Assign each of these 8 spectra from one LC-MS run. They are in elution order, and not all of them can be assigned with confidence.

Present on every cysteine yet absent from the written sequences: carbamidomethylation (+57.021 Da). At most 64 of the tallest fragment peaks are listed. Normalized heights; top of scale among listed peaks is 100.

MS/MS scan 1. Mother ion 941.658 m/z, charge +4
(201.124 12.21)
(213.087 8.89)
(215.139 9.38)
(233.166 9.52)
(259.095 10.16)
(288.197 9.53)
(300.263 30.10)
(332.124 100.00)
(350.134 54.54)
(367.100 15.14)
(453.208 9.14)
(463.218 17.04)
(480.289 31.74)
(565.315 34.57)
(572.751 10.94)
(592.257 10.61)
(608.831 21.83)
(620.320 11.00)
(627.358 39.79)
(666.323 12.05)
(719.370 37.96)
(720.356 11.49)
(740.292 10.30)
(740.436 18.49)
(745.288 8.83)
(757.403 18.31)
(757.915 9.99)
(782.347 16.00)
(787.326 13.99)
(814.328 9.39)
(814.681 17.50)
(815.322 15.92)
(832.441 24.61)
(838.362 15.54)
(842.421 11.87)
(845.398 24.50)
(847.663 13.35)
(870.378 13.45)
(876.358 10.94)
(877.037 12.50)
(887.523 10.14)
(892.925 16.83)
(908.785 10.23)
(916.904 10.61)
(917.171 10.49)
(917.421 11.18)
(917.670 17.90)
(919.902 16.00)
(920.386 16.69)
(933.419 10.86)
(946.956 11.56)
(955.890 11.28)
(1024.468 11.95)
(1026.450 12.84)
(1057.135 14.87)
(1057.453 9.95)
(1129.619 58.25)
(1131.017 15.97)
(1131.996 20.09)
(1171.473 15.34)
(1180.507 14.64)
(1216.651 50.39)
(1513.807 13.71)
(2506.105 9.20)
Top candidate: DSFIENS(ph)SSNCTSGSSK(+4)PNS(ph)PSISPSILSNTEHK(+4) - 5%; alternatively DSFIENSS(ph)SNCTSGSSK(+4)PNS(ph)PSISPSILSNTEHK(+4) - 5%; alternatively DSFIENSSSNCTSGSS(ph)K(+4)PNS(ph)PSISPSILSNTEHK(+4) - 5%; alternatively DSFIENSSS(ph)NCTSGSSK(+4)PNS(ph)PSISPSILSNTEHK(+4) - 5%
Labelled peaks, assuming the first: 288.20 (y2), 332.12 (b3-H2O), 350.13 (b3), 463.22 (b4), 565.32 (y10²⁺), 592.26 (b5), 608.83 (y11²⁺), 719.37 (y6), 757.40 (y14²⁺), 832.44 (y7), 917.17 (p-H3PO4⁴⁺), 917.42 (p-H3PO4⁴⁺+i), 917.67 (p-H3PO4⁴⁺+2i), 1129.62 (y10), 1216.65 (y11), 1513.81 (y14)

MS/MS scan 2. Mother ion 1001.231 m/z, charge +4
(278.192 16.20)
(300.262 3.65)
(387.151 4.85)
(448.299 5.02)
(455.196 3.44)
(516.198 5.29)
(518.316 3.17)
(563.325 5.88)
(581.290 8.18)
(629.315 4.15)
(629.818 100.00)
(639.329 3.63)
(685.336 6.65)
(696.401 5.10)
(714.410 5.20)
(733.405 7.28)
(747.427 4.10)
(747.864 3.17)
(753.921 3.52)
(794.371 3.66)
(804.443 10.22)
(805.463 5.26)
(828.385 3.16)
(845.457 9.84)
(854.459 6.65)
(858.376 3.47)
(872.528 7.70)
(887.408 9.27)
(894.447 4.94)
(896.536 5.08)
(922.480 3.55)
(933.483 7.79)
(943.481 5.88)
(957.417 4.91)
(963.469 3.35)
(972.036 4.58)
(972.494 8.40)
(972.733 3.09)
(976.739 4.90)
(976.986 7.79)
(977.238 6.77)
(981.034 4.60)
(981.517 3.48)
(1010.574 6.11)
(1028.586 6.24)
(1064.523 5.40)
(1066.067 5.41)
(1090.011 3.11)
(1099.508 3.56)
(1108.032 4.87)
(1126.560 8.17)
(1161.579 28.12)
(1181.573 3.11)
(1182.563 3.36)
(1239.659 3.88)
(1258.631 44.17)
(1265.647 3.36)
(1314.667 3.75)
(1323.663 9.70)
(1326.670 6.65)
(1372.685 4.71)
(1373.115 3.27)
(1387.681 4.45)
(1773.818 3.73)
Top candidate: NS(ph)PVTK(+4)TPPR(+6)DLPTIPGVTS(ph)PSSDEPPMEASQSHLR(+6) - 50%; alternatively NS(ph)PVTK(+4)TPPR(+6)DLPT(ph)IPGVTSPSSDEPPMEASQSHLR(+6) - 10%; alternatively NS(ph)PVTK(+4)T(ph)PPR(+6)DLPTIPGVTSPSSDEPPMEASQSHLR(+6) - 10%; alternatively NSPVTK(+4)T(ph)PPR(+6)DLPTIPGVTS(ph)PSSDEPPMEASQSHLR(+6) - 5%
Labelled peaks, assuming the first: 387.15 (internal-PSSD), 455.20 (internal-EPPM), 516.20 (internal-PSSDE), 518.32 (y4), 581.29 (y10²⁺), 629.82 (y11²⁺), 685.34 (y12-H2O²⁺), 714.41 (b7-H3PO4), 733.41 (y6), 794.37 (b7-H2O), 804.44 (y7), 805.46 (b15-H3PO4²⁺), 845.46 (b15-H2O²⁺), 854.46 (b15²⁺), 887.41 (y16²⁺), 922.48 (b17-H2O²⁺), 933.48 (y8), 976.74 (p-H3PO4⁴⁺), 976.99 (p-H3PO4⁴⁺+i), 977.24 (p-H3PO4⁴⁺+2i), 981.03 (b18²⁺), 1064.52 (y9), 1066.07 (b20-H3PO4²⁺), 1161.58 (y10), 1258.63 (y11), 1323.66 (b25-H3PO4²⁺), 1387.68 (y12), 1773.82 (y16)

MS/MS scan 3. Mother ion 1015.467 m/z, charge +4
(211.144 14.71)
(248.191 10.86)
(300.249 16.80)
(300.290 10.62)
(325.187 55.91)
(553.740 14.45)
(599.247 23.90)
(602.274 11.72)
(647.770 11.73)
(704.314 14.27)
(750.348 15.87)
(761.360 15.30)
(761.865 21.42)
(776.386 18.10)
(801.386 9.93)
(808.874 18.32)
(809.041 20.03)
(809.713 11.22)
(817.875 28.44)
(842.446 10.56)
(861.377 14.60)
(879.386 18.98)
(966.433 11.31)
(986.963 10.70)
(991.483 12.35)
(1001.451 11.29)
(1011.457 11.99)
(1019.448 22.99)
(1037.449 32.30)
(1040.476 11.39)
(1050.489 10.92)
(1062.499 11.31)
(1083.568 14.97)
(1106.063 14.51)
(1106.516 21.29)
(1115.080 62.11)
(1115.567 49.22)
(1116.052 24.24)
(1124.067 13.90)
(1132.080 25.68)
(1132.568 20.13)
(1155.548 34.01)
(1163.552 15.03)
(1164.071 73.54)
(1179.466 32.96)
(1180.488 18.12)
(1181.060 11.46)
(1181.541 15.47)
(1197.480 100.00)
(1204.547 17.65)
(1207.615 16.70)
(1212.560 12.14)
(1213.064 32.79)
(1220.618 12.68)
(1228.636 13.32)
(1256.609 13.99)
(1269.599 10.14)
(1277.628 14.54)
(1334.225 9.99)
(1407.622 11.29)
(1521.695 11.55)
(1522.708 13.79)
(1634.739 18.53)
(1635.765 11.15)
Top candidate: EGPTDHLESACPLNLPLQNNHTAADM(ox)YLS(ph)PVR(+6)S(ph)PK(+4) - 80%
Labelled peaks: 211.14 (internal-PL), 248.19 (y2), 325.19 (internal-PLN), 599.25 (b11²⁺), 647.77 (b12²⁺), 704.31 (b13²⁺), 750.35 (b7), 761.87 (y13-H3PO4²⁺), 808.87 (b15-H2O²⁺), 809.04 (y20³⁺), 817.88 (b15²⁺), 842.45 (y7-H3PO4), 861.38 (y14²⁺), 879.39 (b8), 966.43 (b9), 986.96 (b18²⁺), 1019.45 (b10-H2O), 1037.45 (b10), 1040.48 (b28³⁺), 1164.07 (y20-H3PO4²⁺), 1179.47 (b11-H2O), 1181.06 (y20-CH4SO²⁺), 1197.48 (b11), 1204.55 (y20-NH3²⁺), 1213.06 (y20²⁺), 1220.62 (y21-H3PO4²⁺), 1269.60 (y21²⁺), 1277.63 (y22-H3PO4²⁺), 1407.62 (b13), 1522.71 (y13-H3PO4), 1634.74 (b15)

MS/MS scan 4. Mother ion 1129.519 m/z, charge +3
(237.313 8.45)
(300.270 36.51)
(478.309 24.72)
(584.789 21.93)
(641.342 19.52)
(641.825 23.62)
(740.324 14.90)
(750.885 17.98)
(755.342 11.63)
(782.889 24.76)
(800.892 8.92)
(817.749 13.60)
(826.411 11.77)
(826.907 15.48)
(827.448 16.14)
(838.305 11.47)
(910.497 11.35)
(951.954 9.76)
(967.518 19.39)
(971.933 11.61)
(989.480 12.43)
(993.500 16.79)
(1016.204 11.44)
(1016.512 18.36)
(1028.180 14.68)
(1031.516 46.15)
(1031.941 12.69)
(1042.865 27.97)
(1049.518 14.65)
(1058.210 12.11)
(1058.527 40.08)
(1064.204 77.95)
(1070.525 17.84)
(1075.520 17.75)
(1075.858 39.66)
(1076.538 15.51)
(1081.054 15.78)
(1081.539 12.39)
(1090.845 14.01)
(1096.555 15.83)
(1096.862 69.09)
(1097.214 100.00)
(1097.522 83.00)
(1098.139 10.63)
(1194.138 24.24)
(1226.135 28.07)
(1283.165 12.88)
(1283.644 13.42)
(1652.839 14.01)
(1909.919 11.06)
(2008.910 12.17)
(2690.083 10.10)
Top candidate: S(ph)GSTES(ph)LNPR(+6)PQTTISPADLHGM(ox)WYPTVR(+6) - 25%; alternatively S(ph)GS(ph)TESLNPR(+6)PQTTISPADLHGM(ox)WYPTVR(+6) - 25%; alternatively S(ph)GST(ph)ESLNPR(+6)PQTTISPADLHGM(ox)WYPTVR(+6) - 15%; alternatively SGS(ph)TES(ph)LNPR(+6)PQTTISPADLHGM(ox)WYPTVR(+6) - 10%
Labelled peaks, assuming the first: 478.31 (y4), 584.79 (y9²⁺), 782.89 (y13²⁺), 826.41 (y14²⁺), 826.91 (y14²⁺+i), 827.45 (y6), 838.31 (b8-H3PO4), 967.52 (y8-CH4SO), 1031.52 (y8), 1096.56 (y19²⁺), 1096.86 (p-H3PO4³⁺), 1194.14 (y21-CH4SO²⁺), 1226.14 (y21²⁺), 1283.17 (y22²⁺)

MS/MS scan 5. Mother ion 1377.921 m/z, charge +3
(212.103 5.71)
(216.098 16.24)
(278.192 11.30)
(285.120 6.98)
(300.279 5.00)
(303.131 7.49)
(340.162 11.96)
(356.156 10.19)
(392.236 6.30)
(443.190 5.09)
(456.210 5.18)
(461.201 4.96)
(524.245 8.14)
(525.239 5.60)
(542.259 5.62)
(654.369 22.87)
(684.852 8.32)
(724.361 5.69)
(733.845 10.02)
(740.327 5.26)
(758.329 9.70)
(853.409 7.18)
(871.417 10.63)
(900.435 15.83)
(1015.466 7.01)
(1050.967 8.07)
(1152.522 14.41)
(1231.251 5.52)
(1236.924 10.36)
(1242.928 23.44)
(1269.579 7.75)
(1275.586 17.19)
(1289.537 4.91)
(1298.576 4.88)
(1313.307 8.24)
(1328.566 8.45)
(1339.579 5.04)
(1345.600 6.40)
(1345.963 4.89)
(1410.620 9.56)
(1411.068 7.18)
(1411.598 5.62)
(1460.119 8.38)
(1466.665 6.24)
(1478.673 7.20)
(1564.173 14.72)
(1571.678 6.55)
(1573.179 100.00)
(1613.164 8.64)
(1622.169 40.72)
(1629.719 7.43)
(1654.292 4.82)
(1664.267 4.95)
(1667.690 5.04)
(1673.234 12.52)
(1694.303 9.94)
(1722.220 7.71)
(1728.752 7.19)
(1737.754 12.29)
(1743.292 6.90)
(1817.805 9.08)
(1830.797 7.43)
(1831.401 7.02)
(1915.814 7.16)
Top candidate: SQSASVESIPEVLEECTSPADHSDSAS(ph)VHDMDYVNPR(+6) - 50%; alternatively SQSASVESIPEVLEECTSPADHSDS(ph)ASVHDMDYVNPR(+6) - 40%; alternatively SQSASVESIPEVLEECTSPADHS(ph)DSASVHDMDYVNPR(+6) - 10%
Labelled peaks, assuming the first: 212.10 (internal-NP), 216.10 (b2), 278.19 (y2), 285.12 (b3-H2O), 303.13 (b3), 356.16 (b4-H2O), 392.24 (y3), 443.19 (b5-H2O), 461.20 (b5), 542.26 (b6-H2O), 654.37 (y5), 758.33 (b8-H2O), 871.42 (b9-H2O), 900.44 (y7), 1015.47 (y8), 1050.97 (y19-H3PO4²⁺), 1152.52 (y9), 1289.54 (y23-H3PO4²⁺), 1478.67 (y13-H3PO4), 1573.18 (y28-H3PO4²⁺), 1613.16 (y28-H2O²⁺), 1622.17 (y28²⁺), 1629.72 (y29-H3PO4²⁺), 1673.23 (y30-H3PO4²⁺), 1722.22 (y30²⁺), 1737.75 (y31-H3PO4²⁺), 1817.81 (y16-H3PO4)

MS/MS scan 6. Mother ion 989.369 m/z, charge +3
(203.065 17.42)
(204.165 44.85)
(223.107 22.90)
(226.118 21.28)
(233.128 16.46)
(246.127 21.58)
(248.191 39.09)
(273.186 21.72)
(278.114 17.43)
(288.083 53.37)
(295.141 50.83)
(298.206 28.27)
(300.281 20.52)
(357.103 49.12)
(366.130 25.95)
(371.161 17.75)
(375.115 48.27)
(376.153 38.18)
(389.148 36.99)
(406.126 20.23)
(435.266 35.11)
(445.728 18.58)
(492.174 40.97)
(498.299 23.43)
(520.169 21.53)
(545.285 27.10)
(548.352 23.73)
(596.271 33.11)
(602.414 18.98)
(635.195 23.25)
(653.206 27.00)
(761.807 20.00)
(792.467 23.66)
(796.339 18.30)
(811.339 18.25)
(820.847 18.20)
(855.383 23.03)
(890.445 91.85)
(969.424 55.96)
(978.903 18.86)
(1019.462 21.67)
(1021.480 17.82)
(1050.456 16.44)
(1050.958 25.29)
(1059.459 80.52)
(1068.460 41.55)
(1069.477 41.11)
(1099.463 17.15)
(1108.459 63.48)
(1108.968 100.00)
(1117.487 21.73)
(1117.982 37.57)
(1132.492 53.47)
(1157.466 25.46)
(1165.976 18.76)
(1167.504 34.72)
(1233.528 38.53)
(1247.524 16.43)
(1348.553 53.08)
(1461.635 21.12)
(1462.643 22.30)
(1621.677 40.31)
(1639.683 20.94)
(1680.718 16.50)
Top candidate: DGDSYDPY(ph)DFSDTEEEMPQVHT(ph)PK(+4) - 35%; alternatively DGDSYDPYDFS(ph)DTEEEMPQVHT(ph)PK(+4) - 30%; alternatively DGDSYDPYDFSDT(ph)EEEMPQVHT(ph)PK(+4) - 25%
Labelled peaks, assuming the first: 248.19 (y2), 288.08 (b3), 357.10 (b4-H2O), 366.13 (internal-DSY), 375.12 (b4), 376.15 (internal-YDP), 445.73 (y7²⁺), 520.17 (b5-H2O), 635.20 (b6-H2O), 653.21 (b6), 792.47 (y7-H3PO4), 890.45 (y7), 978.90 (y16-NH3²⁺), 1021.48 (y8), 1108.46 (y18-H3PO4²⁺), 1108.97 (y18-H3PO4²⁺+i), 1165.98 (y19-H3PO4²⁺)

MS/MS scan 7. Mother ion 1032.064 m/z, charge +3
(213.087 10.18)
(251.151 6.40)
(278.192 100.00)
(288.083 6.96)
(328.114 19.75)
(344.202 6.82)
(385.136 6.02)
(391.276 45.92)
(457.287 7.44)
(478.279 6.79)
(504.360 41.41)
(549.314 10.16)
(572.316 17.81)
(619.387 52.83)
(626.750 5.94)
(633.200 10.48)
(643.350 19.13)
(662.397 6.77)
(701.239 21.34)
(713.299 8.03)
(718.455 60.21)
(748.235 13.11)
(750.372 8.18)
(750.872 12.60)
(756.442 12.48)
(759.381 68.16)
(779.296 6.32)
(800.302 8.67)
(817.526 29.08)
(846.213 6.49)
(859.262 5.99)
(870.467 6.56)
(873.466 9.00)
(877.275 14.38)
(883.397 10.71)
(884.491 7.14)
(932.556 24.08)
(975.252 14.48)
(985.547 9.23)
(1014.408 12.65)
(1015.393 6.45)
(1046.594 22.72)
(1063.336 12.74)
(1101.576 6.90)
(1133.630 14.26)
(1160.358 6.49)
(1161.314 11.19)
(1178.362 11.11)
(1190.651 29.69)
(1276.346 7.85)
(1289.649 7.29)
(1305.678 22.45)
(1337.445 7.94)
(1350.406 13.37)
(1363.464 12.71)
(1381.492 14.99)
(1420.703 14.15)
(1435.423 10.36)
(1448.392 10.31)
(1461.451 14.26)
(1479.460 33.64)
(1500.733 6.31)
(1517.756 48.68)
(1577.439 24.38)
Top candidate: HS(ph)TS(ph)GTDEGEDGDEPDDGSNDVVDLLPR(+6) - 40%; alternatively HS(ph)T(ph)SGTDEGEDGDEPDDGSNDVVDLLPR(+6) - 20%; alternatively HST(ph)S(ph)GTDEGEDGDEPDDGSNDVVDLLPR(+6) - 15%; alternatively HS(ph)TSGT(ph)DEGEDGDEPDDGSNDVVDLLPR(+6) - 10%
Labelled peaks, assuming the first: 213.09 (internal-PD), 278.19 (y2), 288.08 (internal-DGD), 328.11 (internal-PDD), 385.14 (internal-PDDG), 391.28 (y3), 504.36 (y4), 619.39 (y5), 633.20 (b6-H3PO4), 718.46 (y6), 748.24 (b7-H3PO4), 750.37 (y14-H2O²⁺), 750.87 (y14-NH3²⁺), 759.38 (y14²⁺), 817.53 (y7), 846.21 (b7), 877.28 (b8-H3PO4), 932.56 (y8), 975.25 (b8), 1046.59 (y9), 1063.34 (b10-H3PO4), 1133.63 (y10), 1161.31 (b10), 1178.36 (b11-H3PO4), 1190.65 (y11), 1276.35 (b11), 1305.68 (y12), 1350.41 (b13-H3PO4), 1420.70 (y13), 1448.39 (b13), 1479.46 (b14-H3PO4), 1500.73 (y14-NH3), 1517.76 (y14), 1577.44 (b14)

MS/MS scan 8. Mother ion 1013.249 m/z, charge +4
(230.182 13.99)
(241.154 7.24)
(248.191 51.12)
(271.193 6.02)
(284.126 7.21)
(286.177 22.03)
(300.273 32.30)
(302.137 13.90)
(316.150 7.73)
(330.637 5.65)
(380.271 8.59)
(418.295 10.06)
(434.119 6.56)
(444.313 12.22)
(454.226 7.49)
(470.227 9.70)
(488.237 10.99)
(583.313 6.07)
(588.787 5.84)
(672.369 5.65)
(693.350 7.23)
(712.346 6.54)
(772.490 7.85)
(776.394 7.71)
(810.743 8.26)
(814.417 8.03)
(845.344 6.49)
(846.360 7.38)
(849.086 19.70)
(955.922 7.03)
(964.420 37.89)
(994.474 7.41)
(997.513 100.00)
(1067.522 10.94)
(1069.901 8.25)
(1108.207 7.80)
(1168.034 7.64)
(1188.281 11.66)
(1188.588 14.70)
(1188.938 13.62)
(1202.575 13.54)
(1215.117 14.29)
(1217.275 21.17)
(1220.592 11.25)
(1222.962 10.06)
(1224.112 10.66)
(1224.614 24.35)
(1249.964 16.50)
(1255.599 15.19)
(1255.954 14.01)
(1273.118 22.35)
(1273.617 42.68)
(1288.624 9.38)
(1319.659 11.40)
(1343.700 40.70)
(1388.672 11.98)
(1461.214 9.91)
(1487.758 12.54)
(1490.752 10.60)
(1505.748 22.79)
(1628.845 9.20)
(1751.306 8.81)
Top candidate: SVVSDLEADDVK(+4)GSVPLSSS(ph)PPATHFPDETEITNPVPK(+4) - 60%; alternatively SVVSDLEADDVK(+4)GSVPLS(ph)SSPPATHFPDETEITNPVPK(+4) - 20%; alternatively SVVSDLEADDVK(+4)GSVPLSS(ph)SPPATHFPDETEITNPVPK(+4) - 10%
Labelled peaks, assuming the first: 230.18 (y2-H2O), 248.19 (y2), 284.13 (internal-VSD-H2O), 286.18 (b3), 302.14 (internal-VSD), 316.15 (internal-SDL), 444.31 (y4), 470.23 (b5-H2O), 488.24 (b5), 583.31 (b6-H2O), 712.35 (b7-H2O), 772.49 (y7), 814.42 (y14²⁺), 849.09 (y23³⁺), 997.51 (y18²⁺), 1168.03 (y21²⁺), 1224.11 (y23-H3PO4²⁺), 1224.61 (y23-H3PO4²⁺+i), 1255.60 (y35³⁺), 1273.12 (y23²⁺), 1273.62 (y23²⁺+i), 1288.62 (y36³⁺), 1319.66 (b13), 1343.70 (y12), 1388.67 (b14-H2O), 1487.76 (b15-H2O), 1490.75 (y13), 1505.75 (b15)

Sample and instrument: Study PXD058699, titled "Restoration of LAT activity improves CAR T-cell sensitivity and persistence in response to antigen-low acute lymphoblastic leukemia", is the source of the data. The sample derives from Homo sapiens. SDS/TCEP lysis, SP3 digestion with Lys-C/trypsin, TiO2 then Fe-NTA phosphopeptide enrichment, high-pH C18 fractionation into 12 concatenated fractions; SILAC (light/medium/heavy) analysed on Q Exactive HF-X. Sample conditions: strain: Jurkat (CD22BBz CAR clone) co-incubated with NALM6; material: cells; time: 15 min co-incubation; extract: phosphopeptides (TiO2 and Fe-NTA enrichment); fraction: high pH fraction 5. Digest: trypsin. Which instrument and fragmentation? Q Exactive HF-X and HCD.